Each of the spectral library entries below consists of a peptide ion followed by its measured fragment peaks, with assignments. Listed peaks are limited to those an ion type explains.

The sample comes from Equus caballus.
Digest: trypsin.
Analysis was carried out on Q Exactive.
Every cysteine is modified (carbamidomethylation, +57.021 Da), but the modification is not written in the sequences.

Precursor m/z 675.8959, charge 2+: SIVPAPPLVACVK
130.087 ... 23 y_1-NH3
141.102 ... 24 internal PA-CO
147.113 ... 35 y_1
169.097 ... 25 internal PA
169.134 ... 4 internal VP-CO
171.113 ... 2 internal VA
173.129 ... 100 a_2
183.149 ... 8 internal PL-CO
195.113 ... 4 internal PP
197.129 ... 6 internal VP
201.124 ... 82 b_2
211.144 ... 7 internal PL
246.182 ... 6 y_2
266.151 ... 3 internal PAP
268.166 ... 4 internal VPA
300.191 ... 6 b_3
308.197 ... 10 internal PPL
310.213 ... 4 internal IVP
331.144 ... 3 internal VAC
393.731 ... 4 y_7++
406.212 ... 8 y_3
407.265 ... 16 internal PPLV
477.250 ... 12 y_4
478.302 ... 10 internal PPLVA
575.357 ... 4 internal PAPPLV
576.317 ... 10 y_5
638.334 ... 6 internal PPLVAC
689.401 ... 9 y_6
786.455 ... 28 y_7
883.507 ... 58 y_8
954.540 ... 6 y_9
1051.602 ... 19 y_10
Reliability: 99%

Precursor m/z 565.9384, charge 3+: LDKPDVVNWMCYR
133.043 ... 7 C(cam) immonium
136.076 ... 39 Y immonium
158.092 ... 13 y_1-NH3
159.092 ... 100 W immonium
175.119 ... 44 y_1
185.092 ... 10 internal PD-CO
201.124 ... 8 a_2
213.087 ... 42 internal PD
214.119 ... 5 internal VN
229.119 ... 6 b_2
244.129 ... 9 internal DK
273.134 ... 14 internal NW-CO
292.079 ... 7 internal MC
296.107 ... 18 internal CY-CO
301.130 ... 8 internal NW
312.155 ... 46 internal PDV
321.155 ... 15 y_2-NH3
324.101 ... 5 internal CY
338.182 ... 17 y_2
357.214 ... 5 b_3
411.224 ... 13 internal PDVV
440.251 ... 10 internal KPDV
481.186 ... 12 y_3-NH3
498.213 ... 69 y_3
525.267 ... 8 internal PDVVN
569.294 ... 10 b_5
612.226 ... 4 y_4-NH3
629.254 ... 78 y_4
640.365 ... 6 a_6
668.362 ... 24 b_6
767.432 ... 4 b_7
815.334 ... 33 y_5
881.471 ... 5 b_8
912.351 ... 9 y_6-NH3
929.376 ... 32 y_6
1028.437 ... 4 y_7
Reliability: 99%

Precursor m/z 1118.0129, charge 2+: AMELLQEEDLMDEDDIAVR
175.090 ... 72 a_2
175.119 ... 58 y_1
203.085 ... 100 b_2
215.139 ... 10 internal EL-CO
242.150 ... 17 internal LQ
243.134 ... 22 internal EL
258.109 ... 7 internal QE
261.091 ... 25 internal ME
274.187 ... 10 y_2
332.127 ... 93 b_3
345.225 ... 37 y_3
374.174 ... 18 internal MEL
417.217 ... 13 a_4
445.212 ... 34 b_4
458.309 ... 62 y_4
558.295 ... 12 b_5
573.335 ... 44 y_5
688.362 ... 15 y_6
817.406 ... 36 y_7
932.437 ... 30 y_8
1063.475 ... 29 y_9
1176.555 ... 35 y_10
1291.586 ... 24 y_11
1420.623 ... 24 y_12
1549.675 ... 28 y_13
1660.703 ... 22 y_14-NH3
1677.728 ... 13 y_14
Reliability: 99%